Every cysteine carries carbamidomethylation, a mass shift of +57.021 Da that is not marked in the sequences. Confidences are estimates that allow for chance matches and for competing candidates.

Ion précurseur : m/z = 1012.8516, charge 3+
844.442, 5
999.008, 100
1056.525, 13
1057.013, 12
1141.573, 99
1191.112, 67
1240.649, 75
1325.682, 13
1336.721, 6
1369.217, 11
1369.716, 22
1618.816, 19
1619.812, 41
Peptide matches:
- NANSGIVVGIDPERDYPGGPLAGIELQER - 90%
Modifications: none
Formula: C131H210N38O45
Calculated monoisotopic mass: 3035.5312 Da
Error: +0.6 ppm
Intensity explained: 85%
Protein's organism: Pseudomonas putida
Residues whose order the peaks leave open: N1-N3, G5-I6, G9-I10, P12-Y16, P17-A22, G23-R29
Assigned peaks:
844.442, 5 "y(7)"
999.008, 100 "y(18)(2+)"
1056.525, 13 "y(19)(2+)"
1057.013, 12 "?"
1141.573, 99 "y(21)(2+)"
1191.112, 67 "y(22)(2+)"
1240.649, 75 "y(23)(2+)"
1325.682, 13 "y(25)(2+)"
1336.721, 6 "y(13)"
1369.217, 11 "y(26)(2+)"
1369.716, 22 "y(26)(2+)+i"
1618.816, 19 "?"
1619.812, 41 "?"

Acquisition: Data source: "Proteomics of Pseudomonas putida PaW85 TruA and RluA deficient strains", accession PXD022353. The sample was taken from Pseudomonas putida KT2440. Proteins were cut into peptides with trypsin. MS/MS acquired on LTQ Orbitrap XL.